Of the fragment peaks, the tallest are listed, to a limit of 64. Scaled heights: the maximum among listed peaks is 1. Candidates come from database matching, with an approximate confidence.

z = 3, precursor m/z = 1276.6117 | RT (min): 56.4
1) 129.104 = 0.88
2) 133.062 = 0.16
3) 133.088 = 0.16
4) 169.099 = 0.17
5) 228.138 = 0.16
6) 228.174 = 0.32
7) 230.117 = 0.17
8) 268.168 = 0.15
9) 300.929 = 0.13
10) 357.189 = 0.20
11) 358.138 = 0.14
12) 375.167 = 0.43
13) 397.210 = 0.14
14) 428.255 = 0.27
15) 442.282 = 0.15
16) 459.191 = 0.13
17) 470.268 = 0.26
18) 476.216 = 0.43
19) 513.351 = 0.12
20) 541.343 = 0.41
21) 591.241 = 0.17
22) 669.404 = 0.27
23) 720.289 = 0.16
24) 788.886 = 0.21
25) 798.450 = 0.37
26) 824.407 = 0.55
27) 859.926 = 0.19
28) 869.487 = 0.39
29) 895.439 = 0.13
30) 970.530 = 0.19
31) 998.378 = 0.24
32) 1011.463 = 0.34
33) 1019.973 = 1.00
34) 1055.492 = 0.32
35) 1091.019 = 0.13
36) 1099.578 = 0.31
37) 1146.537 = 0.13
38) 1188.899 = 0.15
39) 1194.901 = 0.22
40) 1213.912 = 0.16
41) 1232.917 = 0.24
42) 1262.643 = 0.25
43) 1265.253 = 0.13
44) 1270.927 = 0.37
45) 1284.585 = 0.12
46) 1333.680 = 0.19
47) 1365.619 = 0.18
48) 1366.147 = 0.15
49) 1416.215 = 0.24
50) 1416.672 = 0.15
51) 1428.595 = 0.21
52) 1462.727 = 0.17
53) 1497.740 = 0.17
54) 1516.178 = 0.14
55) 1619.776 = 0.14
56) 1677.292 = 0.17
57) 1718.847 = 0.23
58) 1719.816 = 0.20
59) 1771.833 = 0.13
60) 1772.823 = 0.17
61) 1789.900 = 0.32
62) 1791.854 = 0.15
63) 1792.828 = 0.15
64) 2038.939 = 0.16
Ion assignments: 133.062 (y1), 375.167 (y4), 476.216 (y5), 591.241 (y6), 720.289 (y7), 998.378 (y9), 1428.595 (y13), 2038.939 (y19), 1019.973 (y19^2), 1055.492 (y20^2), 1091.019 (y21^2), 228.174 (b2), 428.255 (b4), 541.343 (b5), 669.404 (b6), 798.450 (b7), 869.487 (b8), 970.530 (b9), 1099.578 (b10), 1262.643 (b11), 1333.680 (b12), 1462.727 (b13), 788.886 (b14^2), 824.407 (b15^2), 1718.847 (b16), 859.926 (b16^2), 895.439 (b17^2), 358.138 (y4-17), 459.191 (y5-17), 1011.463 (y19-17^2), 1270.927 (parent-17^3), 169.099 (internal AP), 230.117 (internal TQ), 268.168 (internal PAV)
Proposed peptide: VKAEIQEATEYAENAAAPAVETLGHHVYDEDTQGGN [very strong]
Molecular formula: C163H247N45O62; Precursor error: +15.0 ppm; Measured neutral mass: 3826.813 Da

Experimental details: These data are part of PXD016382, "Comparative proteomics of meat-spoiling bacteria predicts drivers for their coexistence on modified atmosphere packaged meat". Conditions of this sample: material: bacterial cells; medium: meat simulation medium; time: exponential growth phase. The digest was prepared with trypsin. Fragmentation was carried out by HCD, with Q Exactive HF-X as the instrument.